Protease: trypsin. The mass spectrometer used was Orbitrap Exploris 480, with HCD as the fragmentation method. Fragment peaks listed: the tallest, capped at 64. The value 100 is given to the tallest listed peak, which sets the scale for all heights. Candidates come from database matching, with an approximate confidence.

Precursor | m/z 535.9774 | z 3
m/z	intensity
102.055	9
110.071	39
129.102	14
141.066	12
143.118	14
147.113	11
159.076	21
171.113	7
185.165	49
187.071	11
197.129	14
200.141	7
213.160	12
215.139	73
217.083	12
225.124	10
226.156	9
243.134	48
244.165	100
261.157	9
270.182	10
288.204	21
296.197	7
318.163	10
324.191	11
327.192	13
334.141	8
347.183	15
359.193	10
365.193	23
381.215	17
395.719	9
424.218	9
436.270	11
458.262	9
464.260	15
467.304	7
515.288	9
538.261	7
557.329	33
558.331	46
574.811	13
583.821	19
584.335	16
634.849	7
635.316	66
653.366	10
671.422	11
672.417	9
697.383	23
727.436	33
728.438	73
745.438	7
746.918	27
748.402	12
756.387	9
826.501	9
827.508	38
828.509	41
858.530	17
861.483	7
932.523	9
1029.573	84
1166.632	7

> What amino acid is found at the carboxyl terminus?
Lysine (K)

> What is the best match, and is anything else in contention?
IVNIHPALLPNYGGK 99%

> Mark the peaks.
147.113 y1 +K
261.157 y3 +GG
424.218 y4 +Y
538.261 y5 +N
635.316 y6 +P
318.163 y6++
748.402 y7 +L
861.483 y8 +L
932.523 y9 +A
1029.573 y10 +P
515.288 y10++
1166.632 y11 +H
583.821 y11++
697.383 y13++ +NI
746.918 y14++ +V
213.160 b2 +IV
745.438 b7
858.530 b8 +L
129.102 y1-H2O
185.165 a2
365.193 internal-NIH
464.260 internal-VNIH
110.071 imm. H
Probably mixed in: ELVGIVVDPK, charge 2, m/z 534.82; its peaks: b2 243.134, y2 244.165, y3 359.193, y4 458.262, y5 557.329, y7 727.436, y8 826.501